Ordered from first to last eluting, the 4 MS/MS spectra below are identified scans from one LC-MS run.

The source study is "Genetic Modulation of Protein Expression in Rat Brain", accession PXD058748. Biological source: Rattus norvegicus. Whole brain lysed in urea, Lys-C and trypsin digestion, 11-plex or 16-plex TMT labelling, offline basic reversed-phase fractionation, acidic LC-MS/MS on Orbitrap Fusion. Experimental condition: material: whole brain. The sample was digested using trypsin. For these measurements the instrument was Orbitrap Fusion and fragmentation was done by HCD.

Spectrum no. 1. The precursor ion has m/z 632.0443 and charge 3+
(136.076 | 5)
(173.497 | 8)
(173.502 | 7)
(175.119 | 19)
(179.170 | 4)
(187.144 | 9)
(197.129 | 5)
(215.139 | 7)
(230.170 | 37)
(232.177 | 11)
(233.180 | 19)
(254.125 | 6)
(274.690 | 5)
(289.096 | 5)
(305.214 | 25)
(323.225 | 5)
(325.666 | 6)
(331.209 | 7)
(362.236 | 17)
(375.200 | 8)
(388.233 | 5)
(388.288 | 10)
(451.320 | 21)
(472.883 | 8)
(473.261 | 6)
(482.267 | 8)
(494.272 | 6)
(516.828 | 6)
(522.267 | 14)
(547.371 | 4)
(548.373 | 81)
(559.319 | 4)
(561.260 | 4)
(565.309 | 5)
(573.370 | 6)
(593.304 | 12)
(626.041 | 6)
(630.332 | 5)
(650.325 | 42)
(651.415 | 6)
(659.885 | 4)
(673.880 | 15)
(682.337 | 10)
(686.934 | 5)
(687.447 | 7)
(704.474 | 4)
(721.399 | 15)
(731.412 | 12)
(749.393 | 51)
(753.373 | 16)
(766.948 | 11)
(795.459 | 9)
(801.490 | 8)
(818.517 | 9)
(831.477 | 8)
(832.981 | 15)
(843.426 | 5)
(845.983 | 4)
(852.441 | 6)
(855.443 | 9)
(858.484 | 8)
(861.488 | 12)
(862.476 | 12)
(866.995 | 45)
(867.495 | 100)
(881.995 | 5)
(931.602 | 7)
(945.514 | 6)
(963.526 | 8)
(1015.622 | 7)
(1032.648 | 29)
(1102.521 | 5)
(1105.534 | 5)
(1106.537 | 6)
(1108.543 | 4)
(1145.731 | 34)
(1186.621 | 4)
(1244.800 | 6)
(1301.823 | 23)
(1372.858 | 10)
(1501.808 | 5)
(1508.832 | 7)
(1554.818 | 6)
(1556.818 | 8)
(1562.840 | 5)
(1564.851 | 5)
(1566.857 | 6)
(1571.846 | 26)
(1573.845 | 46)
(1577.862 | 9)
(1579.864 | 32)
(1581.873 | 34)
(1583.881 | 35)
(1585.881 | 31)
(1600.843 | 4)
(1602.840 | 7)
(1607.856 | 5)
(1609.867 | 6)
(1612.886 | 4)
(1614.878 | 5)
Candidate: (+304.21)-GC(+57.02)AGVITLNRPK(+304.21)
Confidence: very strong
Neutral mass: 1893.111 Da
Identified fragments: y(2)++ at 274.69, int. C(+57.02)AG at 289.10, whole tag at 305.21, b(1) at 362.24, y(1) at 451.32, a(2) at 494.27, y(6)++ at 516.83, b(2) at 522.27, y(2) at 548.37, a(3) at 565.31, y(7)++ at 573.37, b(3) at 593.30, precursor-H2O+++ at 626.04, b(4) at 650.33, y(9)++ at 651.42, b(10)++ at 673.88, y(10)++ at 686.93, y(3)-NH3 at 687.45, y(3) at 704.47, a(5) at 721.40, b(5) at 749.39, y(11)++ at 766.95, y(4)-NH3 at 801.49, y(4) at 818.52, b(6) at 862.48, y(5) at 931.60, b(7)-H2O at 945.51, b(7) at 963.53, y(6)-NH3 at 1015.62, y(6) at 1032.65, y(7) at 1145.73, y(8) at 1244.80, y(9) at 1301.82, y(10) at 1372.86

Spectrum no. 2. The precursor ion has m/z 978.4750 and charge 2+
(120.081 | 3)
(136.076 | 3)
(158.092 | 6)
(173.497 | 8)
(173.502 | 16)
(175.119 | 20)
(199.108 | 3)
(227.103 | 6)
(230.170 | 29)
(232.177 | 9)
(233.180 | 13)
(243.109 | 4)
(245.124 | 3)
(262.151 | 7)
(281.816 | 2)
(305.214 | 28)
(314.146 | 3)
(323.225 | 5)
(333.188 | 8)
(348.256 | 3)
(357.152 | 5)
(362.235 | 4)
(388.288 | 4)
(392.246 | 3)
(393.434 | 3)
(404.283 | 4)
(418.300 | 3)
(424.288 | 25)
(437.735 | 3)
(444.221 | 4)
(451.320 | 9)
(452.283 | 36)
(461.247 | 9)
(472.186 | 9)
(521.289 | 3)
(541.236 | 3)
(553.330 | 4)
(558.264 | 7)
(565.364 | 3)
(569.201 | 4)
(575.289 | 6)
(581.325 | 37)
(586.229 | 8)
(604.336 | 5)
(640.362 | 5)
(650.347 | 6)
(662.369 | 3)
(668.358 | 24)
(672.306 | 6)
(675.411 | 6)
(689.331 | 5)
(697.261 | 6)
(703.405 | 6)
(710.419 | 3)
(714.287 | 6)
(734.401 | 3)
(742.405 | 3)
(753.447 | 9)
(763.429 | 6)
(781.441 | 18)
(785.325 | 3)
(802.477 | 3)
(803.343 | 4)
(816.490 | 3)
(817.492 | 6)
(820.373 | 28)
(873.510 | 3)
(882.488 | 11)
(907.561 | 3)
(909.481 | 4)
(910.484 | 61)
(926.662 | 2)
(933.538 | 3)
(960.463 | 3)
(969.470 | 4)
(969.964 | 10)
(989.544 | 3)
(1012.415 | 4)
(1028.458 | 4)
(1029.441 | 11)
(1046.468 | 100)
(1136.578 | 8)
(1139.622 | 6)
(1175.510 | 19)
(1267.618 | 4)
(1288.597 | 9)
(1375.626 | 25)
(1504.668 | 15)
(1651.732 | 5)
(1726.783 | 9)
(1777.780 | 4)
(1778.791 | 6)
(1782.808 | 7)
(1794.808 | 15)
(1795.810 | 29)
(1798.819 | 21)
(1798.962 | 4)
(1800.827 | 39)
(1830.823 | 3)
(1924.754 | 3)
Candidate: (+304.21)-FESLEPEMNNQASR
Confidence: very strong
Neutral mass: 1954.935 Da
Identified fragments: immonium F at 120.08, y(1)-NH3 at 158.09, y(1) at 175.12, int. EP-CO at 199.11, int. EP at 227.10, int. NQ at 243.11, y(2)-NH3 at 245.12, y(2) at 262.15, whole tag at 305.21, int. NQA at 314.15, y(3) at 333.19, int. NNQ at 357.15, a(1) at 424.29, y(4)-NH3 at 444.22, b(1) at 452.28, y(4) at 461.25, int. PEMN at 472.19, a(2) at 553.33, y(5)-NH3 at 558.26, y(5) at 575.29, b(2) at 581.33, int. PEMNN at 586.23, a(3) at 640.36, b(3)-H2O at 650.35, b(3) at 668.36, y(6)-NH3 at 672.31, y(6) at 689.33, int. PEMNNQ at 714.29, a(4) at 753.45, b(4)-H2O at 763.43, b(4) at 781.44, y(7)-NH3 at 803.34, y(7) at 820.37, a(5) at 882.49, b(5) at 910.48, precursor-H2O++ at 969.47, precursor-NH3++ at 969.96, y(9)-H2O at 1028.46, y(9)-NH3 at 1029.44, y(9) at 1046.47, b(7) at 1136.58, y(10) at 1175.51, b(8) at 1267.62, y(11) at 1288.60, y(12) at 1375.63, y(13) at 1504.67

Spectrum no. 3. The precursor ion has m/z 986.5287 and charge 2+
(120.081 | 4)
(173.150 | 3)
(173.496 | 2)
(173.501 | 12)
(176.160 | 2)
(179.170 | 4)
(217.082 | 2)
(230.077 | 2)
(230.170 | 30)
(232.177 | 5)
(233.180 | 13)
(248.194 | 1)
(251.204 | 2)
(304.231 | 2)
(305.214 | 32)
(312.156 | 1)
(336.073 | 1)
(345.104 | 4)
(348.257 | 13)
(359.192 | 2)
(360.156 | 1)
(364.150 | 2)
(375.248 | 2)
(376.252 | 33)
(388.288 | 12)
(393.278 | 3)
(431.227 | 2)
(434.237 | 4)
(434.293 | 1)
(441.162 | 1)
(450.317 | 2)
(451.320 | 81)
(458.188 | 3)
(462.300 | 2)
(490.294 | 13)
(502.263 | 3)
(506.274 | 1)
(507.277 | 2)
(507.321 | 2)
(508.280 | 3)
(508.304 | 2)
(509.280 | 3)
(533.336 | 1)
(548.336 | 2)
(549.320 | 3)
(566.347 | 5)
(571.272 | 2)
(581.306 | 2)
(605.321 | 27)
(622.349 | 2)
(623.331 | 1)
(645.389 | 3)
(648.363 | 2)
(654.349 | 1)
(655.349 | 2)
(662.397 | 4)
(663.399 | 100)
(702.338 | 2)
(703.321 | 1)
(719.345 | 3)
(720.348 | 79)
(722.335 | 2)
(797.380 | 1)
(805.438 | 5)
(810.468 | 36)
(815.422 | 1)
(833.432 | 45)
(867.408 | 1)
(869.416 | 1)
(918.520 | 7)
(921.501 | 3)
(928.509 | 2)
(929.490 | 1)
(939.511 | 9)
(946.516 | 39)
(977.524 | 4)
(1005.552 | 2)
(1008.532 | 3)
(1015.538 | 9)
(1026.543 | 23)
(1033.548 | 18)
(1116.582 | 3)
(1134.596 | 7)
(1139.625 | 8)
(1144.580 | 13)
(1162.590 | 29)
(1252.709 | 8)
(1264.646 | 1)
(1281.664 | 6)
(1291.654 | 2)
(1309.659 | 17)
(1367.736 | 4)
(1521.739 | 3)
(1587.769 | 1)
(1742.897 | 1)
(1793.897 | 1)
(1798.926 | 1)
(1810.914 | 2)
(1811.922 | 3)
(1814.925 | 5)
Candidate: (+304.21)-ANDDLLSEFPDK(+304.21)
Confidence: very strong
Neutral mass: 1971.043 Da
Identified fragments: immonium F at 120.08, int. SE at 217.08, int. ND at 230.08, whole tag at 305.21, int. NDD at 345.10, a(1) at 348.26, int. FPD at 360.16, int. SEF at 364.15, b(1) at 376.25, y(1)-NH3 at 434.29, y(1) at 451.32, int. NDDL at 458.19, a(2) at 462.30, b(2) at 490.29, y(2)-H2O at 548.34, y(2)-NH3 at 549.32, y(2) at 566.35, b(3) at 605.32, y(3)-H2O at 645.39, y(3) at 663.40, b(4)-H2O at 702.34, b(4)-NH3 at 703.32, b(4) at 720.35, a(5) at 805.44, y(4) at 810.47, b(5)-H2O at 815.42, b(5) at 833.43, a(6) at 918.52, y(5)-H2O at 921.50, b(6)-H2O at 928.51, b(6)-NH3 at 929.49, y(5) at 939.51, b(6) at 946.52, precursor-H2O++ at 977.52, a(7) at 1005.55, y(6)-H2O at 1008.53, b(7)-H2O at 1015.54, y(6) at 1026.54, b(7) at 1033.55, a(8) at 1134.60, y(7) at 1139.63, b(8)-H2O at 1144.58, b(8) at 1162.59, y(8) at 1252.71, a(9) at 1281.66, b(9)-H2O at 1291.65, b(9) at 1309.66, y(9) at 1367.74, b(11) at 1521.74

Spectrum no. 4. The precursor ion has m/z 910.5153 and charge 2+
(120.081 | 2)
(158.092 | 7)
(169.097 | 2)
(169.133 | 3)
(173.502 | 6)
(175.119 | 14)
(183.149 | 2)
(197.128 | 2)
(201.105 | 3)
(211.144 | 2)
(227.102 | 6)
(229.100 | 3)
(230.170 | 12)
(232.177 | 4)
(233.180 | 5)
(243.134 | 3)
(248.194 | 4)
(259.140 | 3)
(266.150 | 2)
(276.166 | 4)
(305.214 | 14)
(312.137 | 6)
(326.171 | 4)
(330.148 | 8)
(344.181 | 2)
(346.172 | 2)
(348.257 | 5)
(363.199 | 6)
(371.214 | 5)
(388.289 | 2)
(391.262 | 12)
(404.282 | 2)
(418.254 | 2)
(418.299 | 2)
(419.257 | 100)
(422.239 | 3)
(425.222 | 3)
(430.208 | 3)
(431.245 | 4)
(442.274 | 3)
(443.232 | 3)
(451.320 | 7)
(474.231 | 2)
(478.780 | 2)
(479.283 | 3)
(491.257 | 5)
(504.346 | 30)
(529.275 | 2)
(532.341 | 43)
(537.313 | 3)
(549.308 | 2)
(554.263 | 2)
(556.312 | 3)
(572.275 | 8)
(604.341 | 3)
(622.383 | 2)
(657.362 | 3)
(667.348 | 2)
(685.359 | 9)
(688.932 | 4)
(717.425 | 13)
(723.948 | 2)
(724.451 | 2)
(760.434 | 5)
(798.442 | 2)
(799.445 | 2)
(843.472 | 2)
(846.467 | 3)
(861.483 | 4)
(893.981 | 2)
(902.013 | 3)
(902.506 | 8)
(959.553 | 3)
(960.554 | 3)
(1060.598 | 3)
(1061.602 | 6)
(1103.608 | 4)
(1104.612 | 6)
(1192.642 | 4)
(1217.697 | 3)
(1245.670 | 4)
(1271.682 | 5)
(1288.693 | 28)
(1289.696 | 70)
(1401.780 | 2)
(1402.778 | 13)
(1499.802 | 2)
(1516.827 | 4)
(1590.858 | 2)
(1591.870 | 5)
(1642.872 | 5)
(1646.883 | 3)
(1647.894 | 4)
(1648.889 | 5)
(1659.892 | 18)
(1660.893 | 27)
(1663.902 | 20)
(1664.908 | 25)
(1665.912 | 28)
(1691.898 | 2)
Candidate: (+304.21)-NIPMTLELLQSTR
Confidence: very strong
Neutral mass: 1819.016 Da
Identified fragments: y(1)-NH3 at 158.09, y(1) at 175.12, y(2)-NH3 at 259.14, y(2) at 276.17, whole tag at 305.21, int. PMT-H2O at 312.14, int. TLE-H2O at 326.17, int. PMT at 330.15, int. TLE at 344.18, y(3)-NH3 at 346.17, y(3) at 363.20, a(1) at 391.26, b(1) at 419.26, int. IPMT at 443.23, y(4)-NH3 at 474.23, y(4) at 491.26, a(2) at 504.35, b(2) at 532.34, int. PMTLE at 572.28, y(5) at 604.34, int. PMTLEL at 685.36, y(6) at 717.43, b(4) at 760.43, b(5)-H2O at 843.47, y(7) at 846.47, b(5) at 861.48, y(8) at 959.55, y(8) 13C at 960.55, y(9) at 1060.60, b(7) at 1103.61, y(11) at 1288.69, y(12) at 1401.78